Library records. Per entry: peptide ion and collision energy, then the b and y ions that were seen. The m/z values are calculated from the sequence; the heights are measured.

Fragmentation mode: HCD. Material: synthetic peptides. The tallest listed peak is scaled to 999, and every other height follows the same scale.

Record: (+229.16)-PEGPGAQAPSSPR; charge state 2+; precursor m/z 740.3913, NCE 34
175.119	210	y1
272.172	190	y2
456.266	689	b2
513.287	300	b3
543.289	230	y5
614.326	160	y6
667.361	150	b5
738.398	180	b6
742.384	80	y7
813.421	70	y8
866.457	430	b7
870.443	60	y9
937.494	739	b8
967.496	410	y10
1024.517	999	y11
1121.579	70	b10
1153.560	190	y12
1208.611	230	b11
1305.664	160	b12

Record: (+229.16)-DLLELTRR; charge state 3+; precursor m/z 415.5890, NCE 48
166.114	10	y2^2+
175.119	460	y1
216.638	10	y3^2+
273.180	50	y4^2+
337.701	10	y5^2+
345.197	999	b1
394.243	20	y6^2+
432.268	20	y3
450.785	20	y7^2+
458.281	320	b2
571.365	70	b3
700.408	30	b4

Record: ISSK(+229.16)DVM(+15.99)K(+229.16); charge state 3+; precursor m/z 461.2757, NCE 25
201.123	130	b2
262.159	100	y2^2+
311.693	190	y3^2+
323.210	30	b4^2+
369.207	40	y4^2+
376.276	290	y1
380.724	130	b5^2+
430.258	100	b6^2+
503.776	20	b7^2+
523.311	999	y2
547.836	120	y5^2+
591.352	400	y6^2+
622.380	80	y3
634.868	400	y7^2+
645.413	60	b4
737.406	120	y4
760.440	140	b5
859.509	20	b6